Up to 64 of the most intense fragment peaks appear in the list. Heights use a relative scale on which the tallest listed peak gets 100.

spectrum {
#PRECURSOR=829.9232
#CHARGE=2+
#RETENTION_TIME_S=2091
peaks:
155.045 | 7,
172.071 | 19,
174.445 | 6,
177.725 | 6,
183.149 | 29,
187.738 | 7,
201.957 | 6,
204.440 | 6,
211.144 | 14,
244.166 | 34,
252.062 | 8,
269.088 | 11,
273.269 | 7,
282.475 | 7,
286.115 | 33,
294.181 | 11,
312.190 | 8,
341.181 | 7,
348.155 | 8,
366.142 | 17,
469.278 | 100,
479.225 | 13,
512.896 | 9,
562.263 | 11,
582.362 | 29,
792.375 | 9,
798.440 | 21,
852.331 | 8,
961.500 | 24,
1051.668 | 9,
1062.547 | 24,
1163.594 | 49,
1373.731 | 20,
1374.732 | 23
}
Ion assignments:
244.166 → y2
469.278 → y5
582.362 → y6
798.440 → y8
961.500 → y9
1062.547 → y10
1163.594 → y11
1373.731 → y13
172.071 → b2
286.115 → b3
155.045 → b2-NH3
269.088 → b3-NH3
366.142 → b4-NH3
479.225 → b5-NH3
183.149 → int(PI-CO)
211.144 → int(PI)
294.181 → int(PIT-H2O)
312.190 → int(PIT)
1374.732 → y13 isotope
Best hit: NGNPITTYTDIPGAPK
Certainty: 0.99
Source protein: YD repeat protein (Fjoh_0606, A5FMC0) | Protein's organism: Flavobacterium johnsoniae | Measured neutral mass: 1657.832 Da

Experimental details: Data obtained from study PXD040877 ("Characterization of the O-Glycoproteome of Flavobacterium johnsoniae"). The biological material was derived from Flavobacterium johnsoniae UW101. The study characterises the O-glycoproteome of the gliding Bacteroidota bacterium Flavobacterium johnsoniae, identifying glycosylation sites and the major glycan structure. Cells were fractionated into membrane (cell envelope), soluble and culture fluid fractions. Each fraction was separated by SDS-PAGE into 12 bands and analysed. Conditions of this sample: strain: UW101; extract: SDS-PAGE gel bands, trypsin digest. The enzyme used for digestion was trypsin. Instrument | Orbitrap Fusion Lumos.